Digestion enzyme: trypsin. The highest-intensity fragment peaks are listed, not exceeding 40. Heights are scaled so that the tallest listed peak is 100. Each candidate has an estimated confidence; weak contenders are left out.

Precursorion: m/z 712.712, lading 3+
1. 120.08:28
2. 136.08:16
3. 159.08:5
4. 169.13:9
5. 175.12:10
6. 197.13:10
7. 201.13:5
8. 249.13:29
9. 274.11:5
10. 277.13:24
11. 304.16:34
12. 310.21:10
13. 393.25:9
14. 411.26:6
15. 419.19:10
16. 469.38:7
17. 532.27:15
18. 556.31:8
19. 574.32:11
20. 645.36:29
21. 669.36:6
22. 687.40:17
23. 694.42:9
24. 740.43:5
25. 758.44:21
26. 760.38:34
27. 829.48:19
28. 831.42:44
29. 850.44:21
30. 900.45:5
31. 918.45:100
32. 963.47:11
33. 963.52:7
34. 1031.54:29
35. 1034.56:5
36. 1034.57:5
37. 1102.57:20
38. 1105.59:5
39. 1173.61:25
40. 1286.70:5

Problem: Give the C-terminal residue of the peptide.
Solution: Arginine, written R.

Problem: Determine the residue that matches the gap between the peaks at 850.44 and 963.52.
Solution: A gap of 113.08 fits leucine or isoleucine (L/I), residue mass 113.08.

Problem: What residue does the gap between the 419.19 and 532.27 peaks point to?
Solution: The gap amounts to 113.08; the matching residue is leucine or isoleucine (L/I) at residue mass 113.08.

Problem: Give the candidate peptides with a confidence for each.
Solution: FEPVLTYIAAISADLIDER
Probability: 99%

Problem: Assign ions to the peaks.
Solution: 918.45 = y8 | 831.42 = y7 | 760.38 = y6 | 304.16 = y2 | 645.36 = y5 | 249.13 = a2 | 1031.54 = y9 | 120.08 = immonium F | 1173.61 = y11 | 850.44 = b7 | 1102.57 = y10 | 136.08 = immonium Y | 532.27 = y4 | 574.32 = internal PVLTY | 197.13 = internal PV | 419.19 = y3 | 175.12 = y1 | 310.21 = internal PVL | 169.13 = internal PV-CO | 963.52 = b8 | 411.26 = internal PVLT | 669.36 = b6-H2O | 274.11 = internal SAD | 1286.70 = y12 | 900.45 = y8-H2O | 1105.59 = b10 | 1034.56 = b9

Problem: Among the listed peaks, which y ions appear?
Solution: y1, y2, y3, y4, y5, y6, y7, y8, y9, y10, y11 and y12.